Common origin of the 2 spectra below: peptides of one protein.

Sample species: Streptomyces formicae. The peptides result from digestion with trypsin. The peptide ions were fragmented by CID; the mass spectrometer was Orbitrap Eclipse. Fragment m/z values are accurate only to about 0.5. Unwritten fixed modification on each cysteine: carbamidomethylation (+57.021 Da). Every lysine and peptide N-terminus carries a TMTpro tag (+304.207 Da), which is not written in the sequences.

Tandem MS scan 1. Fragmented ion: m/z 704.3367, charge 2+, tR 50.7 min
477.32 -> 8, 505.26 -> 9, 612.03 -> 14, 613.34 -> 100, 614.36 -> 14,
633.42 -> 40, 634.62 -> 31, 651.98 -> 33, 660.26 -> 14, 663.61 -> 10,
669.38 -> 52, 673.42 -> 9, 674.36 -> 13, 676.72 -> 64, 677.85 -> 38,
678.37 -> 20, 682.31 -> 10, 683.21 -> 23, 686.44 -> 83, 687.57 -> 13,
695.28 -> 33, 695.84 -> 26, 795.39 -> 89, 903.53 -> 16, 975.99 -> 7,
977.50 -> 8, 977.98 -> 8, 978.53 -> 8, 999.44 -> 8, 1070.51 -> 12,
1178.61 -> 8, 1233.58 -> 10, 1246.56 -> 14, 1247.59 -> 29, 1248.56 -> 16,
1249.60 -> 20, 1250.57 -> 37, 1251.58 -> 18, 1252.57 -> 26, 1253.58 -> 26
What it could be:
1. CNTDGFAYR (confident, 99%)
Fragment assignments: y5 613.34; b4 795.39; precursor-H2O++ 695.28; y5 iso1 614.36; b7 1070.51; b8 1233.58; b6 999.44

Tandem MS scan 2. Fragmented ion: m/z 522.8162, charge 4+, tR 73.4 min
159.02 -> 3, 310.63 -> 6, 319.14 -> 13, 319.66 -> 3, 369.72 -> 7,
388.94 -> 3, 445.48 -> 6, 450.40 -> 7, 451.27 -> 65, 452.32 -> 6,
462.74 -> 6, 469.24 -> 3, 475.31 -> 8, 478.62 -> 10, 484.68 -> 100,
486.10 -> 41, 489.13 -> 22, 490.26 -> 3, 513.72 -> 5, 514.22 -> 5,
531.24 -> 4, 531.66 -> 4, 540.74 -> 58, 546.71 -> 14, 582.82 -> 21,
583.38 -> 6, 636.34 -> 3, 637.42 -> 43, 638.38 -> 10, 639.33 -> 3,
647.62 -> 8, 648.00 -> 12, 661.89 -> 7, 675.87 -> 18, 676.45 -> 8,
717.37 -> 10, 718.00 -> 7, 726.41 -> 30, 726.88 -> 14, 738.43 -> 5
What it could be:
1. LKEGQWTWK (confident, 99%)
Fragment assignments: y1 451.27; y2 637.42; b7++ 726.41; b5++ 582.82; b6++ 675.87; y2++ 319.14; b7-H2O++ 717.37; y2 iso1 638.38; y3++ 369.72; y1 iso1 452.32; y4++ 462.74; y3 738.43; imm W 159.02

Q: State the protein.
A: Serine protease (KY5_7358c, A0A291QLI5).

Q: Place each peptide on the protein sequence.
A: CNTDGFAYR (185-193), LKEGQWTWK (194-202).

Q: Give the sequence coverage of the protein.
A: 18 of 308 residues covered (6%).